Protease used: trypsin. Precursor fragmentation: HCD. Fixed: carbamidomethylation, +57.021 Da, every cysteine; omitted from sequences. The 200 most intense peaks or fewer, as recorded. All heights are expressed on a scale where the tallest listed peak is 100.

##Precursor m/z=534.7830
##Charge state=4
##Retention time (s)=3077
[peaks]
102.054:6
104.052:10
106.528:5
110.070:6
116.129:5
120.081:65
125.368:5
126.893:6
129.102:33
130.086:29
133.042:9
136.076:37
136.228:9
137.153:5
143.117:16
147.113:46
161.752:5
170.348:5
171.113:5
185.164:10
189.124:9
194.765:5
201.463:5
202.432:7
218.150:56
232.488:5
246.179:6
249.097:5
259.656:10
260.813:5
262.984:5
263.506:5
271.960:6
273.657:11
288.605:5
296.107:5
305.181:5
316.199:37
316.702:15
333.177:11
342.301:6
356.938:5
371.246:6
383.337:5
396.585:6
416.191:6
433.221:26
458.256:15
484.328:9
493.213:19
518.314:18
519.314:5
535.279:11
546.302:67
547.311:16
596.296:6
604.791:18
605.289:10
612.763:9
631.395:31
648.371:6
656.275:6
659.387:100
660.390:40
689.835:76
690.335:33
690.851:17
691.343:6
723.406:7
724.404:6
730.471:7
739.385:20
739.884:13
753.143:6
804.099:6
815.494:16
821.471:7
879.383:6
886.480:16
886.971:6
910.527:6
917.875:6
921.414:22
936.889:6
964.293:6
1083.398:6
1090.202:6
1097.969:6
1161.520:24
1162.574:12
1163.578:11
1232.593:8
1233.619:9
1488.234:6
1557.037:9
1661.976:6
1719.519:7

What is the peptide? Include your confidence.
FERLIVGLMRPPAYCDAK (prob. 99%)

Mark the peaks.
147.113 = y1, 218.150 = y2, 333.177 = y3, 493.213 = y4, 656.275 = y5, 921.414 = y8, 689.835 = y12^2+, 433.221 = b3, 546.302 = b4, 273.657 = b4^2+, 659.387 = b5, 129.102 = y1-18, 130.086 = y1-17, 416.191 = b3-17, 648.371 = b11-17^2+, 631.395 = a5, 143.117 = internal GL-28, 171.113 = internal GL, 458.256 = internal GLMR, 102.054 = immonium E, 104.052 = immonium M, 120.081 = immonium F, 133.042 = immonium C(cam), 136.076 = immonium Y, 547.311 = b4 13C, 660.390 = b5 13C, 690.335 = y12^2+ 13C

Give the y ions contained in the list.
y1, y2, y3, y4, y5, y8 and y12.

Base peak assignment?
The ion b5 accounts for m/z 659.387: the first 5 residues (FERLI), charge 1+.